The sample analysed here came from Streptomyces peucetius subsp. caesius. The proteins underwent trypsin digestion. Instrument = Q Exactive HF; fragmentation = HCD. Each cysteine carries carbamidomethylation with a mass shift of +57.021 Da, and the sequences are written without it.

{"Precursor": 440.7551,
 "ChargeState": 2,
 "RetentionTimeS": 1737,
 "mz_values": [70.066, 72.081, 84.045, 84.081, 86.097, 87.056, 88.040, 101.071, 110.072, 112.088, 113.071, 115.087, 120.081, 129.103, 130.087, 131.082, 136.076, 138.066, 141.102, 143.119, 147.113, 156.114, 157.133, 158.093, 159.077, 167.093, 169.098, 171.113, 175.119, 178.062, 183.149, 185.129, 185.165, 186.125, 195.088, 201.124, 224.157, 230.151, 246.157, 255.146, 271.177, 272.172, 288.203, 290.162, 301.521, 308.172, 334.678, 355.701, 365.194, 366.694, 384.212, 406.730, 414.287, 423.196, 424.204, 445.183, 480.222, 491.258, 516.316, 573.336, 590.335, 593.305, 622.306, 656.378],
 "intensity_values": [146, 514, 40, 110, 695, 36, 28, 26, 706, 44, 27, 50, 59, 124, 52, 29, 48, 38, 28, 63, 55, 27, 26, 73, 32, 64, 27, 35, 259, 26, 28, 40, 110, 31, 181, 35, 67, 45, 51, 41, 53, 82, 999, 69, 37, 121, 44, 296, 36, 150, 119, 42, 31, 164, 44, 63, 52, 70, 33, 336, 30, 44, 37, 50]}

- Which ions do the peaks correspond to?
  y1+ +R 175.119; y2+ +L 288.203; y4+ +LD 516.316; y5+ +G 573.336; y6++ +H 355.701; y7++ +G 384.212; b2+ +LG 171.113; b3+ +H 308.172; b4+ +G 365.194; b6+ +LD 593.305; y1-NH3+ 158.093; y2-NH3+ 271.177; b3-H2O+ 290.162; a2+ 143.119; int GH-CO 167.093; int GH 195.088; int HGLD 423.196; imm L/I 86.097; imm D 88.040; imm H 110.072; imm R-NH3 112.088

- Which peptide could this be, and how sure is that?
  LGHGLDLR (high)

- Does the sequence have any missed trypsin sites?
  No site was missed.

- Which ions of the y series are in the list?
  y1, y2, y4, y5, y6 and y7.

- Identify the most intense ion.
  mz=288.203; ion=y2+; description=the last 2 residues (LR), charge 1+